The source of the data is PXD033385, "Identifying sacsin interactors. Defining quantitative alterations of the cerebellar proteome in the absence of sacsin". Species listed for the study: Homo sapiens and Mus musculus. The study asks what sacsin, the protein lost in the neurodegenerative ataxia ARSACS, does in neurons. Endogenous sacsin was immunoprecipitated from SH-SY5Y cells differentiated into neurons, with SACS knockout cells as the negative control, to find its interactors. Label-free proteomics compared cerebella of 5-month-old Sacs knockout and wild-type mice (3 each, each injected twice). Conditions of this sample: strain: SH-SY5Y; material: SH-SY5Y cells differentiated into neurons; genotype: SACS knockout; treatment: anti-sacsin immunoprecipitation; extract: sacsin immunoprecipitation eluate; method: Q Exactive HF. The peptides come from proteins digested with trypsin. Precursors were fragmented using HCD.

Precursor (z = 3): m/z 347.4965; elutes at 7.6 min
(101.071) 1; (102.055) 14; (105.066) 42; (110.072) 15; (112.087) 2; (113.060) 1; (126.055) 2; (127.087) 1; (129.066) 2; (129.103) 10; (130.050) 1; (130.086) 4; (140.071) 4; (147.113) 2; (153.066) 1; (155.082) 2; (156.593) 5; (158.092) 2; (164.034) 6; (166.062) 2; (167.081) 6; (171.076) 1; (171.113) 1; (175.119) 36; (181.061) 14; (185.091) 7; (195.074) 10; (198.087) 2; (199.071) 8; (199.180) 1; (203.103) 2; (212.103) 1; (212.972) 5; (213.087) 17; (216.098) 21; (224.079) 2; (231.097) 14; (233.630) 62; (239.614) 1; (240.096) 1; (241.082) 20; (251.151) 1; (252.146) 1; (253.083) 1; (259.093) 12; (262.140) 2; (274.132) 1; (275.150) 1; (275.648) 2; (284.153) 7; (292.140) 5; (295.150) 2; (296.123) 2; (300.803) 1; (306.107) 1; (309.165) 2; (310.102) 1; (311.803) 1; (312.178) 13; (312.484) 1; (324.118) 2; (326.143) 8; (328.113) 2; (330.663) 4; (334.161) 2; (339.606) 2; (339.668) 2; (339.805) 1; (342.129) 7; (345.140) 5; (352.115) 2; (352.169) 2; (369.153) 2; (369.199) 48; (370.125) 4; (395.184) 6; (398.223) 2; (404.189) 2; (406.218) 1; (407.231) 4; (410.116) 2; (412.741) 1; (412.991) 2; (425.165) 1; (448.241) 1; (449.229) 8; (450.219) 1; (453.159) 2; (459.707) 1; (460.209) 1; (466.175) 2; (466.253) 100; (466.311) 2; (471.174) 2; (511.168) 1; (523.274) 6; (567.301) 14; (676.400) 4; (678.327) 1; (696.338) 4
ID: SQEETPGHR
How sure: confident, 99%
Modified residues: none; Formula: C41H65N15O17; Precursor error: -0.6 ppm; Explained intensity: 67%; Bonds covered: 7 of 8; From protein: Neurosecretory protein VGF (VGF, O15240); Protein positions: 420-428; Residues the ladder does not order: S1-Q2
Peak annotations:
- y4, 466.253
- y4^2, 233.630
- y3, 369.199
- y1, 175.119
- b2, 216.098
- int EE-H2O, 241.082
- int ET-H2O, 213.087
- imm(H), 110.072
- int ET, 231.097
- y5, 567.301
- imm(E), 102.055
- y2, 312.178
- int EE, 259.093
- b2-NH3, 199.071
- y4-NH3, 449.229
- y5^2, 284.153
- b3, 345.140
- y2^2, 156.593
- int PGH, 292.140
- y6, 696.338
- int PG, 155.082
- b3-NH3, 328.113
- y1-NH3, 158.092
- y2-NH3, 295.150
- y3-NH3, 352.169
- b2-H2O, 198.087
- int ET-CO, 203.103
- y6-H2O^2, 339.668
- y7-H2O^2, 404.189
- imm(R-NH3), 112.087
- y6-H2O, 678.327
- int PG-CO, 127.087
- imm(Q), 101.071
- y4-H2O, 448.241
- y5-H2O^2, 275.150